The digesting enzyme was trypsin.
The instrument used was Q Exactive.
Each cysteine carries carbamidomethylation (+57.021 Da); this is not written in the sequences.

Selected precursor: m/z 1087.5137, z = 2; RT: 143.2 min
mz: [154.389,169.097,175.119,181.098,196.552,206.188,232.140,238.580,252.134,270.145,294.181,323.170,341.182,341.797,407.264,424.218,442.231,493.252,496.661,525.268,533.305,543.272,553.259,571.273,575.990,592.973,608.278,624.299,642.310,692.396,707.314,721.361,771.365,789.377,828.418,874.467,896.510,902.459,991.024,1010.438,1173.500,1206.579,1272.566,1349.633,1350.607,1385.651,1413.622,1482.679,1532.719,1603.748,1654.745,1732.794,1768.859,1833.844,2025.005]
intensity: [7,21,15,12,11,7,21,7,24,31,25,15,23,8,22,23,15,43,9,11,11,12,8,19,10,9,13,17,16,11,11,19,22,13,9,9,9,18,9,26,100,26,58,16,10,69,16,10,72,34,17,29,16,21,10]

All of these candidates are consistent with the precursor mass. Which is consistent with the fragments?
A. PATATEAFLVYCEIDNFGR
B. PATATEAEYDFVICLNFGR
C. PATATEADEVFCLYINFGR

PATATEAFLVYCEIDNFGR (A). Tally of matched b and y ions: 21 for A, 14 for B and 13 for C.

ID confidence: almost certain, 99%
Ion assignments: b2 at 169.097; y1 at 175.119; y2 at 232.140; b3-H2O at 252.134; b3 at 270.145; b4-H2O at 323.170; b4 at 341.182; b5-H2O at 424.218; b5 at 442.231; y4 at 493.252; b6-H2O at 553.259; b6 at 571.273; y5 at 608.278; b7-H2O at 624.299; b7 at 642.310; y6 at 721.361; b8-H2O at 771.365; b8 at 789.377; a9 at 874.467; b9 at 902.459; y8 at 1010.438; y9 at 1173.500; y10 at 1272.566; y11 at 1385.651; y12 at 1532.719; y13 at 1603.748; y14 at 1732.794; y15 at 1833.844